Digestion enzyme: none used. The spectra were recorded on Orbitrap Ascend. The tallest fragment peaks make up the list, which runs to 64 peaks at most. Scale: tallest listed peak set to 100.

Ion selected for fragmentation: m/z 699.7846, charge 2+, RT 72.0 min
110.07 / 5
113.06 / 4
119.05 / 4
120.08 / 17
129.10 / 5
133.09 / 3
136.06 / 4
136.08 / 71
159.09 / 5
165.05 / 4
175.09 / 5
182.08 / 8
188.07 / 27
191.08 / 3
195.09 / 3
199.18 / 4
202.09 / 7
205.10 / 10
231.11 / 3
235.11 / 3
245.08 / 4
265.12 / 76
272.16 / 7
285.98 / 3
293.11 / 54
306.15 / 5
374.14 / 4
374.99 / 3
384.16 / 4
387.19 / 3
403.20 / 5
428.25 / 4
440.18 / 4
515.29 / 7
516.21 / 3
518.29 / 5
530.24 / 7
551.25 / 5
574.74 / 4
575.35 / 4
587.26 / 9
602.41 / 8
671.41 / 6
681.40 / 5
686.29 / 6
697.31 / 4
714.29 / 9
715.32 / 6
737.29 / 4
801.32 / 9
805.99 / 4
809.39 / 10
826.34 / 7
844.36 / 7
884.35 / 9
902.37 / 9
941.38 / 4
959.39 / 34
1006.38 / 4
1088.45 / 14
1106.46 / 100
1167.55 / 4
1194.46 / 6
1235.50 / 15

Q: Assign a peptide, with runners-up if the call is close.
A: YEFDEQGHSTW (prob. 0.99)

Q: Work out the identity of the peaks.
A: 110.07 -> imm(H), 120.08 -> imm(F), 136.08 -> imm(Y), 159.09 -> imm(W), 195.09 -> internal GH, 205.10 -> y_1, 245.08 -> internal DE, 265.12 -> a_2, 293.11 -> b_2, 306.15 -> y_2, 440.18 -> b_3, 530.24 -> y_4, 587.26 -> y_5, 697.31 -> y_6-H2O, 715.32 -> y_6, 826.34 -> y_7-H2O, 844.36 -> y_7, 941.38 -> y_8-H2O, 959.39 -> y_8, 1006.38 -> b_8, 1088.45 -> y_9-H2O, 1106.46 -> y_9, 1194.46 -> b_10, 1235.50 -> y_10

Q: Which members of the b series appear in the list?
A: b2, b3, b8 and b10.